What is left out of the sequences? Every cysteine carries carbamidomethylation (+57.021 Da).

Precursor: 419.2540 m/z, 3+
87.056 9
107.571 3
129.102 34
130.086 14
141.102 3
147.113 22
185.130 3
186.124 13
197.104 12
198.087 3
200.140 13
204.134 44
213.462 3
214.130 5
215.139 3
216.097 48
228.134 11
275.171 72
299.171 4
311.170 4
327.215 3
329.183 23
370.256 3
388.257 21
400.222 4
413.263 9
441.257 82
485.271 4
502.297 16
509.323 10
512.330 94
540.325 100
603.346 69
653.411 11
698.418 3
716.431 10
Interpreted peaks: 147.113 -> y1+, 204.134 -> y2+, 275.171 -> y3+, 388.257 -> y4+, 502.297 -> y5+, 603.346 -> y6+, 716.431 -> y7+, 214.130 -> b2+, 327.215 -> b3+, 441.257 -> b4+, 540.325 -> b5+, 653.411 -> b6+, 129.102 -> y1-H2O+, 130.086 -> y1-NH3+, 186.124 -> y2-H2O+, 485.271 -> y5-NH3+, 698.418 -> y7-H2O+, 197.104 -> b2-NH3+, 413.263 -> a4+, 512.330 -> a5+, 185.130 -> int. IA, 198.087 -> int. TN-H2O, 200.140 -> int. LN-CO, 215.139 -> int. LT, 216.097 -> int. TN, 228.134 -> int. LN, 299.171 -> int. NIA, 311.170 -> int. LTN-H2O, 329.183 -> int. LTN, 400.222 -> int. TNIA, 87.056 -> imm. N
Best candidate: GRLNVLTNIAGK [high, 99%]
Modifications: none
Neutral mass: 1254.740 Da
Order not shown by the fragments: G1-R2

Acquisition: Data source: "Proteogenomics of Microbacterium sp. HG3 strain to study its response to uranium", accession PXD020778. Origin (species): Microbacterium sp. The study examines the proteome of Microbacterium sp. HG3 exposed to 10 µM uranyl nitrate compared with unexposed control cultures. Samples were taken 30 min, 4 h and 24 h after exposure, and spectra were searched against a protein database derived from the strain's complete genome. Sample conditions: strain: HG3. Protease for the digest: trypsin. Measurements were performed with Q Exactive HF as the instrument.